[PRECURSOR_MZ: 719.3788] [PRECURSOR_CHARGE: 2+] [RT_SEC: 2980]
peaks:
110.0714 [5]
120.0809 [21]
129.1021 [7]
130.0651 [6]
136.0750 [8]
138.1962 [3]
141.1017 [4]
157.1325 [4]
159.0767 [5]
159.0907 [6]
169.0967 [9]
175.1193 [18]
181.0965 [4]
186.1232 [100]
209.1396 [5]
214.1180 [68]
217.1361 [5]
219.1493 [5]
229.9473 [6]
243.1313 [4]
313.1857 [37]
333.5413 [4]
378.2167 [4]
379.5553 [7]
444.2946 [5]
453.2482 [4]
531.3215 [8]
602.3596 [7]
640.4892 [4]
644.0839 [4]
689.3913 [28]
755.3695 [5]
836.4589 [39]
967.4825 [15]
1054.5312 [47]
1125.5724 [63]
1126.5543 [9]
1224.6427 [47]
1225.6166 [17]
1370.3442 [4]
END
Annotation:
175.12	y1
444.29	y4
531.32	y5
602.36	y6
689.39	y7
836.46	y8
1054.53	y10
1125.57	y11
1224.64	y12
214.12	b2
313.19	b3
453.25	b5-H2O
186.12	a2
159.08	int(AS)
120.08	imm F
First choice: NVVASMFSASGVLR
Probability: 99%
Molecular formula: C62H104N18O19S; Calculated monoisotopic mass: 1436.7446 Da; Precursor error: -1.1 ppm; Intensity explained: 76%; Bonds covered: 9 of 13; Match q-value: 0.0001; Protein: Proteasome/cyclosome repeat-containing protein (TGGT1_263060, S7UY70); Residues: 680-693; Organism: Toxoplasma gondii; Precursor neutral mass: 1436.743 Da; Residues whose order the peaks leave open: N1-V2, S5-M6, G11-L13

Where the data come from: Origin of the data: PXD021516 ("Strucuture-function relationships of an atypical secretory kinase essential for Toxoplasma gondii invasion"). Species sampled: Toxoplasma gondii GT1. The digest was prepared with trypsin. Analysis was carried out on Q Exactive Plus.